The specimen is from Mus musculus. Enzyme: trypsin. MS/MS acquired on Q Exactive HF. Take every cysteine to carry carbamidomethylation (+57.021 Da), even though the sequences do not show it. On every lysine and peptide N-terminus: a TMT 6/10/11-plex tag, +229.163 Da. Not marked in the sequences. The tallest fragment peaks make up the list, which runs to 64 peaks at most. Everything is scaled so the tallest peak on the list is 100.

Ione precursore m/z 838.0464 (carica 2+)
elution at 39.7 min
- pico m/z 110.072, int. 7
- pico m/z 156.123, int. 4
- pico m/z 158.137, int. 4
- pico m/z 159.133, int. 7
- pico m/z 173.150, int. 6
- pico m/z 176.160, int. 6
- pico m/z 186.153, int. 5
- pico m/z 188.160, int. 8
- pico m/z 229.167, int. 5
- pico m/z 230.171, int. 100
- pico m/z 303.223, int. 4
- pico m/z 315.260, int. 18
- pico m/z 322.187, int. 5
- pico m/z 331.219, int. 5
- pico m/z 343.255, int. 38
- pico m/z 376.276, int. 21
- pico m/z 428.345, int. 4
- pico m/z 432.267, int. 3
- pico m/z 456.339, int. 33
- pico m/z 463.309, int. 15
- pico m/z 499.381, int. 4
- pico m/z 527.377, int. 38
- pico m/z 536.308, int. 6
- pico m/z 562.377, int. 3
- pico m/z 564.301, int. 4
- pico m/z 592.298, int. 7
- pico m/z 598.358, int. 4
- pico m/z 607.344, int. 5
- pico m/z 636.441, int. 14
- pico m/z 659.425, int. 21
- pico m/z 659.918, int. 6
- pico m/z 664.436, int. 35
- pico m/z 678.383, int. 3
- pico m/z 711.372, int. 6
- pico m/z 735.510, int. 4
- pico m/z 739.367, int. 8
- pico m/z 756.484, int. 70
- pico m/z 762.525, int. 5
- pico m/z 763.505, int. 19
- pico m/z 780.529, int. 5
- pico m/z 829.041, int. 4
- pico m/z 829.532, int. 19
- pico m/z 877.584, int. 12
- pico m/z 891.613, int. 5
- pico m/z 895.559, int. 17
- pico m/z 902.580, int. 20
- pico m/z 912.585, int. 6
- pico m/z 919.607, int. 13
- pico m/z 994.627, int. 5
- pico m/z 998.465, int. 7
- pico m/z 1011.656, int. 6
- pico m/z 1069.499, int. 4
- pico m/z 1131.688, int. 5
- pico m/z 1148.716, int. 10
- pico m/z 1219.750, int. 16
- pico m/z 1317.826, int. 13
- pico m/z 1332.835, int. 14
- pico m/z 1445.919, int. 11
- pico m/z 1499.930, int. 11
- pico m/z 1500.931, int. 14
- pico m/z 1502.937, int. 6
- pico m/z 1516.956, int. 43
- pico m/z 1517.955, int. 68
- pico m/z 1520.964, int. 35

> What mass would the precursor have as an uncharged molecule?
1674.078 Da, i.e. (m/z − 1.00728) × 2.

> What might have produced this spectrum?
* LLAHVRPPVSK, 0.99

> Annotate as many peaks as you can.
y1 +K (376.28), y2 +S (463.31), y3 +V (562.38), y4 +P (659.43), y5 +P (756.48), y6 +R (912.59), y7 +V (1011.66), y8 +H (1148.72), y9 +A (1219.75), y10 +L (1332.84), b1 +L (343.26), b2 +L (456.34), b3 +A (527.38), b4 +H (664.44), b5 +V (763.51), b6 +R (919.61), y6-NH3 (895.56), y7-NH3 (994.63), y8-NH3 (1131.69), b6-NH3 (902.58), a1 (315.26), a2 (428.35), a3 (499.38), a4 (636.44), a5 (735.51), a6 (891.61), precursor-H2O++ (829.04), precursor-NH3++ (829.53), int. LAH (322.19), immonium H (110.07), cleaved tag (230.17)

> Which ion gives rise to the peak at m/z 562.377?
Ion y3 is the peak at m/z 562.377: the last 3 residues (VSK), charge 1+.

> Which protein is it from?
ATP-dependent 6-phosphofructokinase, muscle type (Pfkm, P47857), residues 387 to 397.

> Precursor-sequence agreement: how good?
With a calculated m/z of 838.0428, the error comes to +4.3 ppm.